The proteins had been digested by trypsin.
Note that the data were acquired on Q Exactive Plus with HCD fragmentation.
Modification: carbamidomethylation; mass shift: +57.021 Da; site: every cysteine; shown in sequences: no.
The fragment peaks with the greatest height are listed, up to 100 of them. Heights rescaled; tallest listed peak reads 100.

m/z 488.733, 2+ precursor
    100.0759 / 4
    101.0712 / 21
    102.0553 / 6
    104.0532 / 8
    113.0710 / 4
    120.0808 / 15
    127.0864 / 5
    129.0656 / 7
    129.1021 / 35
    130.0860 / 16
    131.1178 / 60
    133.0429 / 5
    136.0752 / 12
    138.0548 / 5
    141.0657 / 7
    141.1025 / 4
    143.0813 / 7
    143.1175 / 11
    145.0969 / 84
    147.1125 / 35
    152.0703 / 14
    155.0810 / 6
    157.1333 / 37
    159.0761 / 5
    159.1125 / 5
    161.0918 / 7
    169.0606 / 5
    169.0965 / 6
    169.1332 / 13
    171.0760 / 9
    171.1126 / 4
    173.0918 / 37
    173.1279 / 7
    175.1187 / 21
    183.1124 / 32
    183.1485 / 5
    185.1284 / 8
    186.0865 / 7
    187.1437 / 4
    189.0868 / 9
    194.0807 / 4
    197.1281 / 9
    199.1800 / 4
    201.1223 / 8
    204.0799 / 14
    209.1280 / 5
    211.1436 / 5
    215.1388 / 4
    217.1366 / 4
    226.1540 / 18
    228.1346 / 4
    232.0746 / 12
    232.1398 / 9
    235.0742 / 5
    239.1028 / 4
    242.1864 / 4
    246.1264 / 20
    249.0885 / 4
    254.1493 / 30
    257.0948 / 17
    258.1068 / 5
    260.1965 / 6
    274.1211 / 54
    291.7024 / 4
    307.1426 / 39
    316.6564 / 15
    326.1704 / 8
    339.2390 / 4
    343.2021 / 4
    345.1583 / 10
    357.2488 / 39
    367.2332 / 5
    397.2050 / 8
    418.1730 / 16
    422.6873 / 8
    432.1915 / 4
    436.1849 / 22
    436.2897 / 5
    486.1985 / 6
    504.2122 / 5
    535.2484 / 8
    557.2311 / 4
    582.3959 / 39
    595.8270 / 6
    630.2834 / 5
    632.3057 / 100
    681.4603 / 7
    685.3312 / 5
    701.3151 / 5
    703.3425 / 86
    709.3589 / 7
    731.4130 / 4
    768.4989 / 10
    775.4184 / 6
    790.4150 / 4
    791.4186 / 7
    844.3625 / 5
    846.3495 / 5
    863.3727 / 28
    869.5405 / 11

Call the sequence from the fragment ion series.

With a charge of 2+, the precursor at m/z 488.733 amounts to 975.451 Da as a neutral molecule.

The y ions, taken from the C-terminus, build up from water plus a proton (19.018):
y1 147.1125: +128.0947 = K
y2 307.1426: +160.0301 = C(+57.02)
y3 436.1849: +129.0423 = E
y4 535.2484: +99.0635 = V
y5 632.3057: +97.0573 = P
y6 703.3425: +71.0368 = A
y7 863.3727: +160.0302 = C(+57.02)
The last y ion falls 113.09 short of MH+, which corresponds to L/I

Reading from the N-terminal end, the b series starts at a proton (1.007):
b2 274.1211: +273.1138 = maybe C(+57.02) + L/I, or S + W; order not shown
b3 345.1583: +71.0372 = A

Result: LCAPVECK, 975.452 Da (calculated). These steps cannot tell L from I.

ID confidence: 0.99
Identified fragments:
147.1125	y1
307.1426	y2
436.1849	y3
535.2484	y4
632.3057	y5
316.6564	y5^2
703.3425	y6
863.3727	y7
432.1915	y7^2
274.1211	b2
345.1583	b3
129.1021	y1-H2O
130.0860	y1-NH3
418.1730	y3-H2O
685.3312	y6-H2O
846.3495	y7-NH3
246.1264	a2
326.1704	int(PVE)
397.2050	int(APVE)
486.1985	int(PVEC)
102.0553	Imm-E
133.0429	Imm-C(cam)
Likely co-fragmented peptide: TATSSM(ox)TSVPKPLK [z=3] - b2 173.0918, y2 260.1965, y3 357.2488, y5 582.3959, y6 681.4603, y7 768.4989, y8 869.5405